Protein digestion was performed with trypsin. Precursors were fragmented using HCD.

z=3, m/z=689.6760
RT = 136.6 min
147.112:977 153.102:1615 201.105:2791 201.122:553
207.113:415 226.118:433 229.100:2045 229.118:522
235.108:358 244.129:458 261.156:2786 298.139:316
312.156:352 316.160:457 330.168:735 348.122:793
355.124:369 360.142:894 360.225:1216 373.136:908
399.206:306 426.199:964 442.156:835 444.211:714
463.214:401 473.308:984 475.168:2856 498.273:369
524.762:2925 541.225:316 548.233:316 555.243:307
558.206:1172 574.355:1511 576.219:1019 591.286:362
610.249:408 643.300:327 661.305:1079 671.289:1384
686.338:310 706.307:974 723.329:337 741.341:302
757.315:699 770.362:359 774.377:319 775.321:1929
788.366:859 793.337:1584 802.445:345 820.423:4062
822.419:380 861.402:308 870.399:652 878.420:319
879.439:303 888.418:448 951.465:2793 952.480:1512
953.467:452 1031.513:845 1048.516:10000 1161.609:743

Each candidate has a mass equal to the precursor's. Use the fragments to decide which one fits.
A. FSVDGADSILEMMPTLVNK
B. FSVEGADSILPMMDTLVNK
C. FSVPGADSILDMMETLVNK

(B)
Matched b and y ions by option: 7 for A, 14 for B and 6 for C.

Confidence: 0.99
Marked peaks: 147.112 [y1] | 261.156 [y2] | 360.225 [y3] | 473.308 [y4] | 574.355 [y5] | 820.423 [y7] | 951.465 [y8] | 1048.516 [y9] | 524.762 [y9++] | 1161.609 [y10] | 235.108 [b2] | 463.214 [b4] | 706.307 [b7] | 793.337 [b8] | 244.129 [y2-NH3] | 775.321 [b8-H2O] | 888.418 [b9-H2O] | 207.113 [a2] | 201.105 [internal PM-CO] | 201.122 [internal SI] | 229.100 [internal PM] | 229.118 [internal VE] | 312.156 [internal DTL-H2O] | 330.168 [internal DTL] | 348.122 [internal MDT] | 360.142 [internal PMM] | 373.136 [internal EGAD] | 475.168 [internal PMMD] | 576.219 [internal PMMDT]